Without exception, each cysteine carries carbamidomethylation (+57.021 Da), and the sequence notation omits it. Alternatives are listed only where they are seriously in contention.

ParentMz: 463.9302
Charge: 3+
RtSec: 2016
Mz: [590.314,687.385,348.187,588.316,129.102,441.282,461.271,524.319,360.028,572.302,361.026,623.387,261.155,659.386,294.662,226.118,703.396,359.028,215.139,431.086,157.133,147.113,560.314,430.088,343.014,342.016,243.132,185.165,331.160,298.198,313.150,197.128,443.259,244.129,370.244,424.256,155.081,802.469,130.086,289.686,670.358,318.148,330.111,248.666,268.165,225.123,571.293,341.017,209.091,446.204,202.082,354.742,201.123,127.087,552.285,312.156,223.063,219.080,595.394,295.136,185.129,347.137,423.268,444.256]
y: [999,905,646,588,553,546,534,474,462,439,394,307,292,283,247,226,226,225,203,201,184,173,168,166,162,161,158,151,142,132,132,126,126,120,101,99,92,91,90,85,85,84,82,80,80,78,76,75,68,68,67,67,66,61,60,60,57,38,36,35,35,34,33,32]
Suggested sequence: KLQAM[Oxidation]VIEISNK [99%]
Modifications: oxidation on M5
Chemical formula: C60H108N16O19S
Calculated monoisotopic mass: 1388.7697 Da
Mass error: -0.7 ppm
Explained intensity: 70%
Organism: Homo sapiens
Neutral mass: 1388.769 Da
Order not fixed by the main ion series: K1-Q3
Marked peaks:
  590.314 y5
  687.385 b6
  348.187 y3
  588.316 b5
  129.102 y1-H2O
  441.282 b4
  461.271 y4
  524.319 b5-CH4SO
  572.302 y5-H2O
  623.387 b6-CH4SO
  261.155 y2
  659.386 a6
  294.662 b5²⁺
  703.396 y6
  215.139 internal IE-CO
  147.113 y1
  243.132 internal IE
  331.160 y3-NH3
  443.259 y4-H2O
  244.129 y2-NH3
  370.244 b3
  424.256 b4-NH3
  802.469 y7
  130.086 y1-NH3
  670.358 b6-NH3
  318.148 internal AM[Oxidation]V
  225.123 internal IE-H2O
  571.293 b5-NH3
  446.204 internal QAM[Oxidation]V
  202.082 internal SN
  201.123 internal IS
  219.080 internal AM[Oxidation]
  347.137 internal QAM[Oxidation]
  423.268 b4-H2O

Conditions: The sample originates from Homo sapiens. The protein sample was treated with trypsin for digestion. For these spectra the fragmentation method was HCD.